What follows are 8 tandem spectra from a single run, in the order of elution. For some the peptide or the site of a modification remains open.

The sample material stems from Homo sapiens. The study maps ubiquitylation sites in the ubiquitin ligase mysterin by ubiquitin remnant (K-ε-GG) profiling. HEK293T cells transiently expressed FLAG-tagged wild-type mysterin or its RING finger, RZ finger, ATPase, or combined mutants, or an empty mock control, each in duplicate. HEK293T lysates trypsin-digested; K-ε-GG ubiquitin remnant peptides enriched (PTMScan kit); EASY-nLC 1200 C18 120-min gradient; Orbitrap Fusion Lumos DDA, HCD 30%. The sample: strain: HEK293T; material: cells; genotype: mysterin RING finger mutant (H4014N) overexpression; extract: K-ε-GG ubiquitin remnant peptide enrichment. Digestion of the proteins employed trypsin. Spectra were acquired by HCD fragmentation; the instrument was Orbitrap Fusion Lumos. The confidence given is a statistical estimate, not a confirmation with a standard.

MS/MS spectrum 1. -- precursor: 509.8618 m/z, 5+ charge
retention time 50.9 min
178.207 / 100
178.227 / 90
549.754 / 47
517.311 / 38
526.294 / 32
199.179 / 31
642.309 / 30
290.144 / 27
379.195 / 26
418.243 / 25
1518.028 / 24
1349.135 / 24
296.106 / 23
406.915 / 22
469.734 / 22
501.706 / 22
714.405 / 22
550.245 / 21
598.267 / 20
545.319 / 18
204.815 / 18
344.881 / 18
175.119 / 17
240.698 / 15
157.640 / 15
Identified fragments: 175.119 y1; 290.144 y2; 379.195 y6-H2O^2+; 418.243 y3; 469.734 y7^2+; 517.311 y4; 549.754 y8^2+; 598.267 y9-NH3^2+
Proposed sequence: KLTGIK[+114.0429]HELQANC[+57.0215]YEEVKDR - 50% / K[+114.0429]LTGIKHELQANC[+57.0215]YEEVKDR - 40%
From protein: Cofilin-1 (CFL1, P23528)
Protein's organism: Homo sapiens

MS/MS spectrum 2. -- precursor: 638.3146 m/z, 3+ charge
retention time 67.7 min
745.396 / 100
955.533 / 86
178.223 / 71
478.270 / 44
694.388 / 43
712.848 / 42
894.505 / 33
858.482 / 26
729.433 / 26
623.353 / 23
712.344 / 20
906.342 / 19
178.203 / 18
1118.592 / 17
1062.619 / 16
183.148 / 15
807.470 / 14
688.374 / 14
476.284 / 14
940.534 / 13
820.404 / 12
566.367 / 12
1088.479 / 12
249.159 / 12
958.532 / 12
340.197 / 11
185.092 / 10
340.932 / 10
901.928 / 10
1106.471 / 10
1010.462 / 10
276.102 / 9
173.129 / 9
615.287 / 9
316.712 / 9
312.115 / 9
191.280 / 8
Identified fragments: 476.284 y3; 623.353 y4; 694.388 y5; 807.470 y6; 894.505 y7; 906.342 b9; 1106.471 b11
Proposed sequence: YSGPEDDAAISLAFSK[+114.0429]K - 80% / YSGPEDDAAISLAFSKK[+114.0429] - 10%
From protein: DNA topoisomerase 2-alpha (TOP2A, P11388)
Protein's organism: Homo sapiens

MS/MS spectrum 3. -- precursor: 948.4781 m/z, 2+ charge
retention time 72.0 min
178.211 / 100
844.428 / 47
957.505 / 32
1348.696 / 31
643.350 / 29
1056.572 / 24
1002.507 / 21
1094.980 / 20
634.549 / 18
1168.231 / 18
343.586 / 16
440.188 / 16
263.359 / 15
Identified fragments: 643.350 y4; 844.428 y6; 957.505 y7; 1056.572 y8; 1348.696 y10
Proposed sequence: EISFAYEVLSNPEK[+114.0429]R - 90%
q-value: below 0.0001
From protein: DnaJ homolog subfamily A member 2 (DNAJA2, O60884)
Protein's organism: Homo sapiens

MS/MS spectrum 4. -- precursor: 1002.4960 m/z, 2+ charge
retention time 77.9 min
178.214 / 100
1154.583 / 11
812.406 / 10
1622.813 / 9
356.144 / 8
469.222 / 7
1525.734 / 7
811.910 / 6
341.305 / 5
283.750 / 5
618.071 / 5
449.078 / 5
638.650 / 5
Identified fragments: 811.910 y13^2+; 812.406 y13^2+ iso1; 1154.583 y9; 1525.734 y12; 1622.813 y13
Proposed sequence: AFYPEEISSM[+15.9949]VLTK[+114.0429]MK - 30% / AFYPEEISSMVLTK[+114.0429]M[+15.9949]K - 25%

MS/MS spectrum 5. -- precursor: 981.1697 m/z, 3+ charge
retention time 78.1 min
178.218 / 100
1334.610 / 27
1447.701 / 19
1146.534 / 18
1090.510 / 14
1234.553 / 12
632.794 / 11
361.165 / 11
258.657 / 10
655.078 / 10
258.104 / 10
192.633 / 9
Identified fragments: 1146.534 y12; 1334.610 y14; 1447.701 y15
Proposed sequence: FLEHLSGAGK[+114.0429]AIGVLTSGGDAQGMNAAVR - 60%

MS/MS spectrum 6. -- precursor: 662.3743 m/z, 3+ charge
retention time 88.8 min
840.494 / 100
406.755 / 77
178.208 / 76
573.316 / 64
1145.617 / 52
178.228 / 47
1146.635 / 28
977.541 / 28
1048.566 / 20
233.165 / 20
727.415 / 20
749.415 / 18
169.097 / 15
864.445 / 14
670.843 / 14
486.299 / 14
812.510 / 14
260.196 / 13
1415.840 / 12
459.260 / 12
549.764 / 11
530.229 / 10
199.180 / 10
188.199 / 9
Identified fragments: 169.097 int(PA); 260.196 y2; 573.316 y10^2+; 727.415 b6; 749.415 y6; 840.494 b7; 864.445 y7; 977.541 y8; 1048.566 y9; 1145.617 y10
Proposed sequence: K[+114.0429]GLKEGIPALDNFLDKL - 50% / KGLK[+114.0429]EGIPALDNFLDKL - 35%
From protein: Elongation factor 2 (EEF2, P13639)
Protein's organism: Homo sapiens

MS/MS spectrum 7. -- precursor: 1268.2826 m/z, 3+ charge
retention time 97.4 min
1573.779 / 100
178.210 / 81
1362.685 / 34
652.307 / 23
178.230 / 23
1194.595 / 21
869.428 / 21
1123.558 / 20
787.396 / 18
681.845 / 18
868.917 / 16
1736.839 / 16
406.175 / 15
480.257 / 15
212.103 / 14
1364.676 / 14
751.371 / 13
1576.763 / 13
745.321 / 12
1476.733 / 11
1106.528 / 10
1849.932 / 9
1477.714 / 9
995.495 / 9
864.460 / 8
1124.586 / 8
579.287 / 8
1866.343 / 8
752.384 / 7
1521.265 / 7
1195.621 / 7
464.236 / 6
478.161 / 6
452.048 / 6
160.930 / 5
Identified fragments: 212.103 int(NP); 406.175 b4; 480.257 y4; 579.287 int(PNPAAQ); 652.307 y6; 681.845 y13^2+; 745.321 b7; 751.371 y7; 787.396 y15^2+; 864.460 y8; 868.917 y16^2+; 995.495 y9; 1106.528 y10-NH3; 1123.558 y10; 1194.595 y11; 1362.685 y13; 1476.733 y14; 1521.265 y27-NH3^2+; 1573.779 y15; 1736.839 y16; 1849.932 y17
Proposed sequence: SGFNPNQGFFK[+114.0429]TTNEGLLYPNPAAQMLVGDSFAR - 90%
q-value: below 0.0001
From protein: Ubiquitin-protein ligase E3C (UBE3C, Q15386)
Protein's organism: Homo sapiens

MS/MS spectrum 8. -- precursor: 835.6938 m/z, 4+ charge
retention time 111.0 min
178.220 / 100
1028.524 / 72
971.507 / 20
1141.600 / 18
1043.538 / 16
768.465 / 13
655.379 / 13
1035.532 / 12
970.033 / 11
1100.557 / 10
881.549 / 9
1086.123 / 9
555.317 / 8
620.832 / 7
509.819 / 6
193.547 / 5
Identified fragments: 555.317 b10^2+; 620.832 b11^2+; 655.379 b6; 768.465 b7; 881.549 b8; 970.033 b17^2+; 971.507 y9; 1028.524 y10; 1043.538 b18^2+; 1141.600 y11
Proposed sequence: VADKIQLINNMLDKVNEM[+15.9949]IIGGGMAFTFLK - 60% / VADKIQLINNM[+15.9949]LDKVNEMIIGGGMAFTFLK - 30%
From protein: Phosphoglycerate kinase 1 (PGK1, P00558)
Protein's organism: Homo sapiens